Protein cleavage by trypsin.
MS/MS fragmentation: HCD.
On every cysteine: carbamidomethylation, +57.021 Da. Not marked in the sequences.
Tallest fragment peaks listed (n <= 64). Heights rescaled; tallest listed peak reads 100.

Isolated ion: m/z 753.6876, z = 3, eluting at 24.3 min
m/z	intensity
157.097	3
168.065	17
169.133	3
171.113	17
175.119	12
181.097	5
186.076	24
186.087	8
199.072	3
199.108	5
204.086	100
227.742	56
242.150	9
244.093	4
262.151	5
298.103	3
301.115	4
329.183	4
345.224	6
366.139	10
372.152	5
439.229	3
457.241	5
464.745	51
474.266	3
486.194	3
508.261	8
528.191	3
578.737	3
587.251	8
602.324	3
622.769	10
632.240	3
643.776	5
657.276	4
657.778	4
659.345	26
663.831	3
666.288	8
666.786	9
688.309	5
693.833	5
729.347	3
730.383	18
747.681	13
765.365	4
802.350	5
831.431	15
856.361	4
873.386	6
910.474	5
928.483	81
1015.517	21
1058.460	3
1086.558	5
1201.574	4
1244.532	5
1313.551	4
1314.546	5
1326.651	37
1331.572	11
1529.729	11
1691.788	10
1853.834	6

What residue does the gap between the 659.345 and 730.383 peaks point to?
The spacing comes out at 71.038. That corresponds to alanine (A), residue mass 71.037.

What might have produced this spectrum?
GLASQCANAGQDASPTAGQEAVR
Confidence in the match: 0.99

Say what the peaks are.
b2 = 171.113, y1 = 175.119, internal PT-18 = 181.097, internal AN = 186.087, internal PT = 199.108, b3 = 242.150, internal QD = 244.093, internal GQD = 301.115, b4 = 329.183, y3 = 345.224, internal AGQD = 372.152, b5-18 = 439.229, b5 = 457.241, y9^2 = 464.745, y4 = 474.266, y10^2 = 508.261, y5 = 602.324, y6 = 659.345, b7 = 688.309, y14^2 = 693.833, y15^2 = 729.347, y7 = 730.383, precursor-18^3 = 747.681, b8 = 802.350, y8 = 831.431, b9-17 = 856.361, b9 = 873.386, y9-18 = 910.474, y9 = 928.483, y10 = 1015.517, b11 = 1058.460, y11 = 1086.558, y12 = 1201.574, b13 = 1244.532, b14-18 = 1313.551, b14-17 = 1314.546, b14 = 1331.572